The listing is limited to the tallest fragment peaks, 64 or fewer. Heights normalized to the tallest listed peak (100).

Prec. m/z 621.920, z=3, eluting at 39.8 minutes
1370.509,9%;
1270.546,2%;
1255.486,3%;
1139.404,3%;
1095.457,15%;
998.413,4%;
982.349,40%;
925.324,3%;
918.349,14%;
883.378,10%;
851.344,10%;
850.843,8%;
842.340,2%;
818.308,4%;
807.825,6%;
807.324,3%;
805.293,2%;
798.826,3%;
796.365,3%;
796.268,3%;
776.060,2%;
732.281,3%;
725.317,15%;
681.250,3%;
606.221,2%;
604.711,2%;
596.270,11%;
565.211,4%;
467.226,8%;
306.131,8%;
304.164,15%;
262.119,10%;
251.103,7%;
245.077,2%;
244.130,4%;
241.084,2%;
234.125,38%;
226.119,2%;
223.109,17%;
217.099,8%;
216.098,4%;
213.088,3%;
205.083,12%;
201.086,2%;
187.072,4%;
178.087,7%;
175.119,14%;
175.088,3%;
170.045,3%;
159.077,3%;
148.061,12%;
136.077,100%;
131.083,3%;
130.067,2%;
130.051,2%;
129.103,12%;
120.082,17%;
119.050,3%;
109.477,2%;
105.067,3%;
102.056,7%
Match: YSN[Deamidated]KDC[Carbamidomethyl]PDSAEEYER
Assignment confidence: 0.99
Formula: C76H110N20O33S | Calculated monoisotopic mass: 1862.7265 Da | Order not fixed by the main ion series: N3-K4, S9-A10
Labelled peaks: 175.119 (y1); 304.164 (y2); 467.226 (y3); 596.270 (y4); 725.317 (y5); 883.378 (y7); 998.413 (y8); 1095.457 (y9); 1255.486 (y10); 1370.509 (y11); 807.324 (y13++); 850.843 (y14++); 251.103 (b2); 842.340 (y14-NH3++); 223.109 (a2); 131.083 (int(SA-CO)); 159.077 (int(SA)); 201.086 (int(AE)); 213.088 (int(PD)); 244.130 (int(N[Deamidated]K)); 102.056 (imm E); 136.077 (imm Y); 807.825 (y13++ isotope); 851.344 (y14++ isotope)

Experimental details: Source organism: Homo sapiens. Sample conditions: strain: HMEC; material: cell line. enzyme=trypsin. Which fragmentation method? HCD.